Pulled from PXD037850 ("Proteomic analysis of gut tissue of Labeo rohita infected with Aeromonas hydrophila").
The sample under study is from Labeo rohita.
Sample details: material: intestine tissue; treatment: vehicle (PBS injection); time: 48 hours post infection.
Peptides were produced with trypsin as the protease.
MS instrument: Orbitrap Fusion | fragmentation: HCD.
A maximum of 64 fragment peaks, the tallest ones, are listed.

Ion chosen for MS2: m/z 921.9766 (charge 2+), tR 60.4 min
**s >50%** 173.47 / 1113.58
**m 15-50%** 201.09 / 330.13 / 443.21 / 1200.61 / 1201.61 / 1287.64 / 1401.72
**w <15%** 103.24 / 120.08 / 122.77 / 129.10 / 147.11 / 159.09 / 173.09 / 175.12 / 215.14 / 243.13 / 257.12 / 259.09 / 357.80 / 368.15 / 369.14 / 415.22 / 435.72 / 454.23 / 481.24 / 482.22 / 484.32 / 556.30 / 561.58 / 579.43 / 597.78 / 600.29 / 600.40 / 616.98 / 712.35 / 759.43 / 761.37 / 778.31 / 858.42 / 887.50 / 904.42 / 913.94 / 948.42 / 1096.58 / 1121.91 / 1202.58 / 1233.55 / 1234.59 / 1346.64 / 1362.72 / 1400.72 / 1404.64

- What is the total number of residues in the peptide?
  17 residues.

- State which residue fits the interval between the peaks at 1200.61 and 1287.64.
  Observed 87.03, residue mass 87.03, matched to serine (S).

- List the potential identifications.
  AEEILSSPEQSSTPVLR 99%

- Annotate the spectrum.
  1113.58 is y10, 1287.64 is y12, 330.13 is b3, 1201.61 is y11 iso1, 1200.61 is y11, 201.09 is b2, 443.21 is b4, 484.32 is y4, 1400.72 is y13, 415.22 is a4, 759.43 is y7, 215.14 is int. EI-28, 243.13 is int. EI, 175.12 is y1, 259.09 is int. EE, 712.35 is b7-18, 556.30 is b5, 173.09 is a2

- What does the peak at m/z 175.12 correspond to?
  Identity of m/z 175.12: y1 - the last residue (R), charge 1+.

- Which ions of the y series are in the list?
  y1, y4, y7, y10, y11, y12 and y13.